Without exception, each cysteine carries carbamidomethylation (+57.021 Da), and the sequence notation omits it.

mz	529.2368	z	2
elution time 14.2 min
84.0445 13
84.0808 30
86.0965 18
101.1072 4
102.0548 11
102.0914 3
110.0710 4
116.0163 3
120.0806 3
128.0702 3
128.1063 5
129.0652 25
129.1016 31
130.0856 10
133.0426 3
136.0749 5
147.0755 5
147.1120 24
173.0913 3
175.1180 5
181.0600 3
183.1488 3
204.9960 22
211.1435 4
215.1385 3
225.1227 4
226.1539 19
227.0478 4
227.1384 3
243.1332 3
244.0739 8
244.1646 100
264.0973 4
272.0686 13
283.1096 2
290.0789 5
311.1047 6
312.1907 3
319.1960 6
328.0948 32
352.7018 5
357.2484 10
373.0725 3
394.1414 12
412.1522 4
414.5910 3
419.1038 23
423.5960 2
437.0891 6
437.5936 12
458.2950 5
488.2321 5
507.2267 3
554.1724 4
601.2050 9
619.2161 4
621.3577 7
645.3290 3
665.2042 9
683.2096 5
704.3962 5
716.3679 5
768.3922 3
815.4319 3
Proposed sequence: ECM[Oxidation]YTIPK
Confidence: almost certain, 99%
Modifications: oxidation on M3
Chemical formula: C45H72N10O15S2
Mass error: -2.8 ppm
Share of listed intensity explained: 60%
Bonds covered: 6 of 7
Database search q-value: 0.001
Neutral mass: 1056.459 Da
Peak assignments: {"147.1120": "y1", "244.1646": "y2", "357.2484": "y3", "458.2950": "y4", "621.3577": "y5", "768.3922": "y6", "290.0789": "b2", "129.1016": "y1-H2O", "130.0856": "y1-NH3", "226.1539": "y2-H2O", "227.1384": "y2-NH3", "704.3962": "y6-CH4SO", "272.0686": "b2-H2O", "419.1038": "b3-H2O", "683.2096": "b5-H2O", "102.0548": "a1", "312.1907": "internal-TIP", "394.1414": "internal-M[Oxidation]YT-H2O", "412.1522": "internal-M[Oxidation]YT", "84.0445": "immonium E-H2O", "84.0808": "immonium K-NH3", "86.0965": "immonium L/I", "101.1072": "immonium K", "133.0426": "immonium C(cam)", "136.0749": "immonium Y"}

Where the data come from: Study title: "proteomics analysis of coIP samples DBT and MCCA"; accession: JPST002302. The sample under study is from Mus musculus. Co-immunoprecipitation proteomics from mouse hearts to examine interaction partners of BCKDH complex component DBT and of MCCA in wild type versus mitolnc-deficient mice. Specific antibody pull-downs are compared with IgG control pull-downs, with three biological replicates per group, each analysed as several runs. Experimental condition: genotype: wild type; treatment: anti-DBT antibody pull-down. Peptides were produced with trypsin as the protease. The spectra come from Q Exactive, and fragmentation was by HCD.